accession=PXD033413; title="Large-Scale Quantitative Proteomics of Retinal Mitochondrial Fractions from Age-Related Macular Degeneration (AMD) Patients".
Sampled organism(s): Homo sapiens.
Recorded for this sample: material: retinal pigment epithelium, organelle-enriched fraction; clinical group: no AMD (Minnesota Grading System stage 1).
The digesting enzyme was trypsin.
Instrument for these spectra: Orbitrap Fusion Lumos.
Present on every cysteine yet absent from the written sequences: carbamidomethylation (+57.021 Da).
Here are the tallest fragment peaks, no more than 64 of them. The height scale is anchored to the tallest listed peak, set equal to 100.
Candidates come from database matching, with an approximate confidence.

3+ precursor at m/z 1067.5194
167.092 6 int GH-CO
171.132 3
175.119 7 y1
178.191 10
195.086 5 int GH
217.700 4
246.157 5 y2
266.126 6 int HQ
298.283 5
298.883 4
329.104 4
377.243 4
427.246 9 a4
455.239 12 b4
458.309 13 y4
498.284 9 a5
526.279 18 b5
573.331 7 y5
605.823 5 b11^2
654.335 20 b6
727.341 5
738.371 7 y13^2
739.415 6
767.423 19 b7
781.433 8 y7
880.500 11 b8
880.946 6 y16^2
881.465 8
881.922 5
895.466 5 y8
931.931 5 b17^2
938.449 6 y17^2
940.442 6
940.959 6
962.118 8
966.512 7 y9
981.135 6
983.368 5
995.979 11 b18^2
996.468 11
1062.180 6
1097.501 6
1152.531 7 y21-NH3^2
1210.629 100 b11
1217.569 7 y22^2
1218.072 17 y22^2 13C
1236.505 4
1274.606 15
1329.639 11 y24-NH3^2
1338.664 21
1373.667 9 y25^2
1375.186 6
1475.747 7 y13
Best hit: LFGHAQLIQSDDDIGDHQPFANAHDVLAR
Est. probability: 0.99
PTMs: none | Molecular formula: C140H210N42O45 | Monoisotopic mass: 3199.5435 Da | Precursor error: -2.2 ppm | Intensity explained: 70% | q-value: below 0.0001 | Protein match: Transmembrane protein 9B (TMEM9B, Q9NQ34) | Location: 133-161 | Precursor neutral mass: 3199.536 Da | Order not fixed by the main ion series: L1-H4, Q9-D11, I14-D16, P19-F20, A23-H24, V26-L27